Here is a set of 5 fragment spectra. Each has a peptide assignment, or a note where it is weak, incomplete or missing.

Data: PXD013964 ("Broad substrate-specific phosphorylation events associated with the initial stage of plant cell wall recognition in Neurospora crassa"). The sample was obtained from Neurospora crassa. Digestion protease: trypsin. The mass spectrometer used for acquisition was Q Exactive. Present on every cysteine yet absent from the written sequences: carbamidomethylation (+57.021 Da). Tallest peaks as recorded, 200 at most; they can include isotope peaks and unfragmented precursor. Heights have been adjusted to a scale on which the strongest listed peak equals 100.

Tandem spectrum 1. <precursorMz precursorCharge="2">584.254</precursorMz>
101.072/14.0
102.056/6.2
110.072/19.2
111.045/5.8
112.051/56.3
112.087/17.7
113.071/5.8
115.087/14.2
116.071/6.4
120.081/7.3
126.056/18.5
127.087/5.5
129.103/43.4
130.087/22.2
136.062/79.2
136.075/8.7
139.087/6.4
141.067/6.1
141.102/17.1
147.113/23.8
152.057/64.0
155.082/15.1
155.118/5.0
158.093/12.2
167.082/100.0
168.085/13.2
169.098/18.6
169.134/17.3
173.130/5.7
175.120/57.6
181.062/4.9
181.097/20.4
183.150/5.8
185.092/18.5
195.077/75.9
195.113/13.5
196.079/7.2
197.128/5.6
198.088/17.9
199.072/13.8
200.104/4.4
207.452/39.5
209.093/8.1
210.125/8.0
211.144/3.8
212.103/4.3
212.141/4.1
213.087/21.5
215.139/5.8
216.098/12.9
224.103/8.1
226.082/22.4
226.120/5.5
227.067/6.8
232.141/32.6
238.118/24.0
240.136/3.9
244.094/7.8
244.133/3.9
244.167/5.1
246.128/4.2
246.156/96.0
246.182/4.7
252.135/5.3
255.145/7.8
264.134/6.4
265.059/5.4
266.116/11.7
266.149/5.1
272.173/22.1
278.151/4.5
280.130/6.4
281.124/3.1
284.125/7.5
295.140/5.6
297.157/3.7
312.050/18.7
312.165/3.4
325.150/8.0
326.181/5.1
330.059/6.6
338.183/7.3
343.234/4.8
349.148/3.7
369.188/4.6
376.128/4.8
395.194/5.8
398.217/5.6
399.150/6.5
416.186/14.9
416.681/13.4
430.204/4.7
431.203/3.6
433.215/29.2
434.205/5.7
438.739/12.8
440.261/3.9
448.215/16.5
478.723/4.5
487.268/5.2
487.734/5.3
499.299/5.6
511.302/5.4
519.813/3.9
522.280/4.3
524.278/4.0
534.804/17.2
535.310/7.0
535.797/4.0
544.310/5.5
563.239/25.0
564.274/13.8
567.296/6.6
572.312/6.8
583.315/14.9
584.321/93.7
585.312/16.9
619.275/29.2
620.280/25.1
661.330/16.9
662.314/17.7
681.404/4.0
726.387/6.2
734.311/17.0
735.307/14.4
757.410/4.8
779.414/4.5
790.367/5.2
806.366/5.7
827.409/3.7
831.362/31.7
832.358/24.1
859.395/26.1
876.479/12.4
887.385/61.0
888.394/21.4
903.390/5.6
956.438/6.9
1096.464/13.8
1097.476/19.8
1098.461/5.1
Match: IPS(+79.97)QVDSDAR (99%)
Stretches of unproven order: I1-P2, S7-D8
Peak identities:
m/z 101.072: Imm-Q
m/z 112.087: Imm-R-17
m/z 158.093: y1-17
m/z 175.120: y1
m/z 183.150: a2
m/z 211.144: b2
m/z 246.156: y2
m/z 430.204: y4-18
m/z 448.215: y4
m/z 478.723: y9-98^2
m/z 563.239: y5
m/z 662.314: y6
m/z 790.367: y7
m/z 859.395: y8-98
m/z 956.438: y9-98

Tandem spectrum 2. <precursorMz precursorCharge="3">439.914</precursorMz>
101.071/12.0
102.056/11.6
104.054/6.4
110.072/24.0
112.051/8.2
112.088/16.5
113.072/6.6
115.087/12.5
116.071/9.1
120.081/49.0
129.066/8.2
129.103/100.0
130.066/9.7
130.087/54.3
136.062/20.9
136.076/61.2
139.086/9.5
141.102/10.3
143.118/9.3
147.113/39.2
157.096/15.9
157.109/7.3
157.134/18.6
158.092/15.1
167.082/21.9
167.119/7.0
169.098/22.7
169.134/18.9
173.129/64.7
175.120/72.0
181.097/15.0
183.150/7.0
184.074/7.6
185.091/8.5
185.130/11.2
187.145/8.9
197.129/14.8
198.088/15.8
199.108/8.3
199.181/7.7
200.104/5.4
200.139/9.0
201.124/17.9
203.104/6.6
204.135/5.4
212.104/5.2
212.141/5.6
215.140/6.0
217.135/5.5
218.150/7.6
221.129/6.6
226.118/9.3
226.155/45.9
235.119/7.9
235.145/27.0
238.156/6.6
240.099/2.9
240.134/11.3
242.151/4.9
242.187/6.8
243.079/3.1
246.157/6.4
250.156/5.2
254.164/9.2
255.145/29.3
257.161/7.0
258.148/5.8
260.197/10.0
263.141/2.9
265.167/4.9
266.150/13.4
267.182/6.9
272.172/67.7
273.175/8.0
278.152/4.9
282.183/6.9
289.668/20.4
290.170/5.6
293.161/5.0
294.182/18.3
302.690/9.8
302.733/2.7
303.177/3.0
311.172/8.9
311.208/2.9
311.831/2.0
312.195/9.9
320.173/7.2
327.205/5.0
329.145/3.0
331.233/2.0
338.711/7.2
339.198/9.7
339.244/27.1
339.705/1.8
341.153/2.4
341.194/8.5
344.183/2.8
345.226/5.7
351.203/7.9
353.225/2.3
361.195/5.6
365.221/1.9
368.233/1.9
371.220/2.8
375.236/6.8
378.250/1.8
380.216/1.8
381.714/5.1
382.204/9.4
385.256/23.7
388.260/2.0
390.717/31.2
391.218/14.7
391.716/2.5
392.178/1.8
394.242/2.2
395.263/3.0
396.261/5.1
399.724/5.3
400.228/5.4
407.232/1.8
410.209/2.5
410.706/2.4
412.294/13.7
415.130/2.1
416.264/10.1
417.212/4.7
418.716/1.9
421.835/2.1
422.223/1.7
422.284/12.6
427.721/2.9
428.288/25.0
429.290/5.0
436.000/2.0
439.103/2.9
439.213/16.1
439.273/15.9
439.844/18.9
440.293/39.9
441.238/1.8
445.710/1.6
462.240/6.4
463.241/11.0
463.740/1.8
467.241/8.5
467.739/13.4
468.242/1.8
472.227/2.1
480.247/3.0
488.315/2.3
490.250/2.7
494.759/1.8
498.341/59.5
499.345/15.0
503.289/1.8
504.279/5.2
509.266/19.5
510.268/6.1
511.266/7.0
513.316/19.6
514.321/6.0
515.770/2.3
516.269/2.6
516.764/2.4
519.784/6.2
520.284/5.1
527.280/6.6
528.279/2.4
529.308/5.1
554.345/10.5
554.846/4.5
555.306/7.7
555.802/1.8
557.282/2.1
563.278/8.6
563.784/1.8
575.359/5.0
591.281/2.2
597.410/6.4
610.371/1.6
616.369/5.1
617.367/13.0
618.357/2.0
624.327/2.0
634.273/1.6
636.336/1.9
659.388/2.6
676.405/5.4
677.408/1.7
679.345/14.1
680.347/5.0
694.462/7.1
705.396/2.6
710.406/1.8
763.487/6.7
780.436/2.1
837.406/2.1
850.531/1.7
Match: QSIKS(+79.97)PVLLPR (60%) / QS(+79.97)IKSPVLLPR (40%)
Peak identities for the first candidate:
m/z 101.071: a1
m/z 112.088: Imm-R-17
m/z 157.109: y1-18
m/z 158.092: y1-17
m/z 175.120: y1
m/z 198.088: b2-18
m/z 254.164: y2-18
m/z 255.145: y2-17
m/z 272.172: y2
m/z 273.175: y2 13C
m/z 311.172: b3-18
m/z 368.233: y3-17
m/z 385.256: y3
m/z 467.241: b8^2
m/z 498.341: y4
m/z 499.345: y4 13C
m/z 597.410: y5
m/z 694.462: y6
m/z 763.487: y7-98

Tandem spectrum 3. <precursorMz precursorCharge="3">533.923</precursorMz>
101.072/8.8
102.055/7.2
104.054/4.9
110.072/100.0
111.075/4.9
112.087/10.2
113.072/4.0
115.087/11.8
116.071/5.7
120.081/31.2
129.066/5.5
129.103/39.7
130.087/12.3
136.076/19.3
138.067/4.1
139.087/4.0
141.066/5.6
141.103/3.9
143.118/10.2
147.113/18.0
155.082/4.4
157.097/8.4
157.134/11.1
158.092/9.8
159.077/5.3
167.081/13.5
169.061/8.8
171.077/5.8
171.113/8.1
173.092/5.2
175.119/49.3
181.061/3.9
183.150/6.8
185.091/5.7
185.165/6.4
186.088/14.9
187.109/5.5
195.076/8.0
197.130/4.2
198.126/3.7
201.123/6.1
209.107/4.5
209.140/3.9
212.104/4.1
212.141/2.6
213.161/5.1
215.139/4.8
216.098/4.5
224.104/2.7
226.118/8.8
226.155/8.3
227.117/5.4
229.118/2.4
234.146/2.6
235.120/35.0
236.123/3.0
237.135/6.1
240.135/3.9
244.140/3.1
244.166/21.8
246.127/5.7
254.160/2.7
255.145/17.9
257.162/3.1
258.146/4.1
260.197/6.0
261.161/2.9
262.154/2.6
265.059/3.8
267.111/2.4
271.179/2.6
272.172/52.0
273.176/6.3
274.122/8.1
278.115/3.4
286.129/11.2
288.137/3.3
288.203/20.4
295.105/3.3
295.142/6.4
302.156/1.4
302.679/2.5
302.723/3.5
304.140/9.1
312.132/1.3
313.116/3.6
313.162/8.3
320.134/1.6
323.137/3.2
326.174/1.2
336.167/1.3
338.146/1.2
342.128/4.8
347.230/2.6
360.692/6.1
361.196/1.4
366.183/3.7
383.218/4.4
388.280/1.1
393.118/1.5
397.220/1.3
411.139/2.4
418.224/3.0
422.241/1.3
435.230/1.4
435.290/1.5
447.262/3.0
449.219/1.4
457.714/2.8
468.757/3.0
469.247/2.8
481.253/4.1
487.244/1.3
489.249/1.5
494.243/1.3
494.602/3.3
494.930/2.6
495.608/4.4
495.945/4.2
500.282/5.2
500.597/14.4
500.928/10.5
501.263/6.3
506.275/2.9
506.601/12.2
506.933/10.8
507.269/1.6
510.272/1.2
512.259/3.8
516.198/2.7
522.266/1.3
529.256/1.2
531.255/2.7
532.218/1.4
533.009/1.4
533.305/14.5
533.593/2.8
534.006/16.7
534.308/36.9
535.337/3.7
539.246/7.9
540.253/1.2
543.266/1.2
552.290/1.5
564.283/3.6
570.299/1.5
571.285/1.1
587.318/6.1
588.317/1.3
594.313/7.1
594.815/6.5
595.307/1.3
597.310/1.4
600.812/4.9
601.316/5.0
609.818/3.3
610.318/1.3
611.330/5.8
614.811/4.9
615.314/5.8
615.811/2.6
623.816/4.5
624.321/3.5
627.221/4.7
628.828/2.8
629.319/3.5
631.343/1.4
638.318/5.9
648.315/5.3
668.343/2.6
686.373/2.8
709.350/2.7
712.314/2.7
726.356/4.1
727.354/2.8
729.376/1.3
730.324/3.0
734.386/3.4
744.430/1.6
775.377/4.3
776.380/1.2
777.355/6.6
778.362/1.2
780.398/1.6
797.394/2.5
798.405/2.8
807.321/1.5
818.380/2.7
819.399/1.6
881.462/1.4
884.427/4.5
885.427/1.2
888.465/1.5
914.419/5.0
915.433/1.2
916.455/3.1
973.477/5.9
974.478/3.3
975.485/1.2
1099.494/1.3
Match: QSNLCLSADVEHAR (99%)
Stretches of unproven order: Q1-S2, N3-L6, H12-A13
Peak identities:
m/z 101.072: a1
m/z 102.055: Imm-E
m/z 110.072: Imm-H
m/z 111.075: Imm-H 13C
m/z 112.087: Imm-R-17
m/z 158.092: y1-17
m/z 175.119: y1
m/z 216.098: b2
m/z 312.132: b3-18
m/z 313.116: b3-17
m/z 320.134: int. EHA-18
m/z 338.146: int. EHA
m/z 383.218: y3
m/z 494.243: y4-18
m/z 512.259: y4
m/z 611.330: y5
m/z 726.356: y6
m/z 727.354: y6 13C
m/z 797.394: y7
m/z 884.427: y8
m/z 885.427: y8 13C

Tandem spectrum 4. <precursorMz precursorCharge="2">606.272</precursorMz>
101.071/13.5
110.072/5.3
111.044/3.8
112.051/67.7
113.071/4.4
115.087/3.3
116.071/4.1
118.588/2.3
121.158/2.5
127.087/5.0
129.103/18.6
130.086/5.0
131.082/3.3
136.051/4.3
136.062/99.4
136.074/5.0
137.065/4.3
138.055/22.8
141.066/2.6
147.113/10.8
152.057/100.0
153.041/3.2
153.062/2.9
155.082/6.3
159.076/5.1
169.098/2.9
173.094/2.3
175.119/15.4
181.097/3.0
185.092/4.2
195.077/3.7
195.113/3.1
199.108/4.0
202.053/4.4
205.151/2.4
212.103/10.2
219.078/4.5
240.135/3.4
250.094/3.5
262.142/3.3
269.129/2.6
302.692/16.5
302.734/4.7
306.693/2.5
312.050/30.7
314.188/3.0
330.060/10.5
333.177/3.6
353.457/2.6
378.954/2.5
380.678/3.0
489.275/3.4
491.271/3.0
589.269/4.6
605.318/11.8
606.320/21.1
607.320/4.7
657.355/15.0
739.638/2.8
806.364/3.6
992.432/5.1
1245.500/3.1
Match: ASQS(+79.97)TPNLADK (65%) / ASQST(+79.97)PNLADK (25%)
Peak identities for the first candidate:
m/z 101.071: Imm-Q
m/z 129.103: y1-18
m/z 130.086: y1-17
m/z 131.082: a2
m/z 141.066: b2-18
m/z 147.113: y1
m/z 159.076: b2
m/z 262.142: y2
m/z 269.129: b3-18
m/z 333.177: y3
m/z 657.355: y6

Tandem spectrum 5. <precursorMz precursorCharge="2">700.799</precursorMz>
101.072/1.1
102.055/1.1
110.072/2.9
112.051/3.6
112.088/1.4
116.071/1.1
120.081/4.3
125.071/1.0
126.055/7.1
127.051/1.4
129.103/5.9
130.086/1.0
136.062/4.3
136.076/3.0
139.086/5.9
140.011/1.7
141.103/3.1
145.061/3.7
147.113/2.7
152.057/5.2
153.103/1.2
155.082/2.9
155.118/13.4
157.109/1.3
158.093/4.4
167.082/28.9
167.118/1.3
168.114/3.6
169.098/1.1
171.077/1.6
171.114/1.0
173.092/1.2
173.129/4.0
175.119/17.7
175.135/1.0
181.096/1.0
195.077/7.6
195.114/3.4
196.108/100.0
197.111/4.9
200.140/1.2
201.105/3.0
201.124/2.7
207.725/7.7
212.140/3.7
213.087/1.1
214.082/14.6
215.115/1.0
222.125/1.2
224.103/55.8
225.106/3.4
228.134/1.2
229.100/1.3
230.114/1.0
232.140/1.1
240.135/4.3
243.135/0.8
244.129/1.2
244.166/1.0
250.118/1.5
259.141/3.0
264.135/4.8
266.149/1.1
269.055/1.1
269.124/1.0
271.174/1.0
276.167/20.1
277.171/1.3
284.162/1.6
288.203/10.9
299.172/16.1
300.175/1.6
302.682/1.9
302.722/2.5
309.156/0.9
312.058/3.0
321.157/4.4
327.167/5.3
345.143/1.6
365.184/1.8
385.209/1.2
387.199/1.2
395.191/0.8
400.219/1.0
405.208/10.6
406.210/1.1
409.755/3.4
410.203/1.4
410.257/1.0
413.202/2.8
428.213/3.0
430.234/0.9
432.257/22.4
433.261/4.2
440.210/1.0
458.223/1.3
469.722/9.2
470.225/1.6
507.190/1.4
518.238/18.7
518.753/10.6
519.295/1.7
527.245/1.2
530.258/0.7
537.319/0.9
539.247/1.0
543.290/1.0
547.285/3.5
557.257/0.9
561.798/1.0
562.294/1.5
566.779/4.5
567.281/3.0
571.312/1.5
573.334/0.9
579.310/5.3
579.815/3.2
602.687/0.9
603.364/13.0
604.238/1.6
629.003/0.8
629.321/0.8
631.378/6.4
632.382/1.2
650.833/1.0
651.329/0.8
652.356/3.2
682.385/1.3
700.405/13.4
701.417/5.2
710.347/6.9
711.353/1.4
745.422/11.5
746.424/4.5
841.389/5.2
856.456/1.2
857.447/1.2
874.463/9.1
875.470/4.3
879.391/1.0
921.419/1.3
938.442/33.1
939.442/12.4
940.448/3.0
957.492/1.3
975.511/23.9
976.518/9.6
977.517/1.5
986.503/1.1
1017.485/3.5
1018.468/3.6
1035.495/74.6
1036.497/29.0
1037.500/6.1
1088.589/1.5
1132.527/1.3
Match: TS(+79.97)PPPMYDSLGR (95%)
Stretches of unproven order: T1-S2, S9-L10
Peak identities:
m/z 112.088: Imm-R-17
m/z 136.076: Imm-Y
m/z 157.109: y1-18
m/z 158.093: y1-17
m/z 171.077: b2-98
m/z 175.119: y1
m/z 215.115: y2-17
m/z 232.140: y2
m/z 269.055: b2
m/z 365.184: b4-98
m/z 432.257: y4
m/z 433.261: y4 13C
m/z 469.722: y8^2
m/z 470.225: y8^2 13C
m/z 507.190: int. PMYD
m/z 530.258: y5-17
m/z 547.285: y5
m/z 566.779: y10^2
m/z 567.281: y10^2 13C
m/z 710.347: y6
m/z 711.353: y6 13C
m/z 841.389: y7
m/z 921.419: y8-17
m/z 938.442: y8
m/z 939.442: y8 13C
m/z 940.448: y8 13C2
m/z 1017.485: y9-18
m/z 1018.468: y9-17
m/z 1035.495: y9
m/z 1036.497: y9 13C
m/z 1037.500: y9 13C2